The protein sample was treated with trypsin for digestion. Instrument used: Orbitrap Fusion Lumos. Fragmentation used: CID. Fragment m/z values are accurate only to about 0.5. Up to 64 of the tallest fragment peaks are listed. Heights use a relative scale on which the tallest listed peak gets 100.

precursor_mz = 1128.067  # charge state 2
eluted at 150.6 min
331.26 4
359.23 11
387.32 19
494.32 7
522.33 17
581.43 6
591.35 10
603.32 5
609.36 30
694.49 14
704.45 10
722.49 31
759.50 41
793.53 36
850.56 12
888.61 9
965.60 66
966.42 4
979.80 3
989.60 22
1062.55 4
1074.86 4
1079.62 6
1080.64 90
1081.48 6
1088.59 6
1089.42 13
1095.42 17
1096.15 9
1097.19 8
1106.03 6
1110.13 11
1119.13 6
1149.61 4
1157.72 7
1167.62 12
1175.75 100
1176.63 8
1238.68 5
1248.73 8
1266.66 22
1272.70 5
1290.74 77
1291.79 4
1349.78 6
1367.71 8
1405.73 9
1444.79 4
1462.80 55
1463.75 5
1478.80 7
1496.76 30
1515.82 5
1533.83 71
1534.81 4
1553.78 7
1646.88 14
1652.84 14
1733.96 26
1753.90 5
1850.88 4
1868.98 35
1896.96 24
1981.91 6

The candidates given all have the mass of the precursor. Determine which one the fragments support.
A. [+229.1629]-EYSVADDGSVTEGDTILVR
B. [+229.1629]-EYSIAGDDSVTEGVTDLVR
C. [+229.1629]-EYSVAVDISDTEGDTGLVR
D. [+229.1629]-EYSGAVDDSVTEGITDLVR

B ([+229.1629]-EYSIAGDDSVTEGVTDLVR). Number of matched b and y ions: 9 for A, 31 for B, 11 for C and 13 for D.

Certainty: confident, 99%
Labelled peaks: y11 = 1175.75; b8 = 1080.64; y12 = 1290.74; y15 = 1533.83; b7 = 965.60; y14 = 1462.80; y7 = 759.50; b5 = 793.53; b16 = 1868.98; b4 = 722.49; b12 = 1496.76; b3 = 609.36; y17 = 1733.96; y18 = 1896.96; b10 = 1266.66; y9 = 989.60; y3 = 387.32; b2 = 522.33; b14 = 1652.84; a4 = 694.49; y16 = 1646.88; b9 = 1167.62; b6 = 850.56; b1 = 359.23; b4-H2O = 704.45; b3-H2O = 591.35; y13 = 1405.73; y8 = 888.61; b10-H2O = 1248.73; y11 M+1 = 1176.63; b11 = 1367.71; a2 = 494.32; y11-H2O = 1157.72; b12-H2O = 1478.80; b13 = 1553.78; a3 = 581.43; y10 = 1088.59; b8 M+1 = 1081.48; b11-H2O = 1349.78; b17 = 1981.91; parent-H2O^2+ = 1119.13; y15-H2O = 1515.82; y12-H2O = 1272.70; b15 = 1753.90; y14 M+1 = 1463.75; a10 = 1238.68; y5 = 603.32; a1 = 331.26; b9-H2O = 1149.61; b8-H2O = 1062.55; y15 M+1 = 1534.81; b16-H2O = 1850.88; y12 M+1 = 1291.79; b7 M+1 = 966.42; y14-H2O = 1444.79